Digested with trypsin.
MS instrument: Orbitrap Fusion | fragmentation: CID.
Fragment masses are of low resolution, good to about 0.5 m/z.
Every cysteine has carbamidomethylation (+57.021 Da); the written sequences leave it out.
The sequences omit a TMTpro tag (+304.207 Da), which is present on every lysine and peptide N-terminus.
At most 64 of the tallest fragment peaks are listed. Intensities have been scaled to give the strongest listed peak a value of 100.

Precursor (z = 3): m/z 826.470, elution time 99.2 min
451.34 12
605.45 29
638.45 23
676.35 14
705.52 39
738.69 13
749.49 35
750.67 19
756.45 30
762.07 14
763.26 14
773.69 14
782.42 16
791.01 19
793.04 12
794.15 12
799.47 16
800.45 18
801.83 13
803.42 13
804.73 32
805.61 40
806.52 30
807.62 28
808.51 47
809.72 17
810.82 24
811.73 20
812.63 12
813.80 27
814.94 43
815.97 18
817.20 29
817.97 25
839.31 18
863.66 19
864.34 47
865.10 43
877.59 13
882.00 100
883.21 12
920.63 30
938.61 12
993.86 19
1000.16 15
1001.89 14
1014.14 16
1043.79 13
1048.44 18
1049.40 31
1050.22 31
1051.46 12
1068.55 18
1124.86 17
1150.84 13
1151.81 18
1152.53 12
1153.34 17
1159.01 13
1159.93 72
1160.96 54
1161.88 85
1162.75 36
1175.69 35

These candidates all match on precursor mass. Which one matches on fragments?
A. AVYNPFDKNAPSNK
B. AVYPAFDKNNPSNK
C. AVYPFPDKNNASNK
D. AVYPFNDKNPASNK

Final answer: B, AVYPAFDKNNPSNK. Count the b and y ions that match: 10 for A, 14 for B, 8 for C and 7 for D.

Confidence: 0.99
Identified fragments: y7(2+) at 705.52, y4 at 749.49, y11(2+) at 920.63, b3 at 638.45, y4 isotope at 750.67, y5 or y10-NH3(2+) at 863.66, b7 at 1068.55, b13(2+) at 1014.14, y8(2+) at 763.26, y1 at 451.34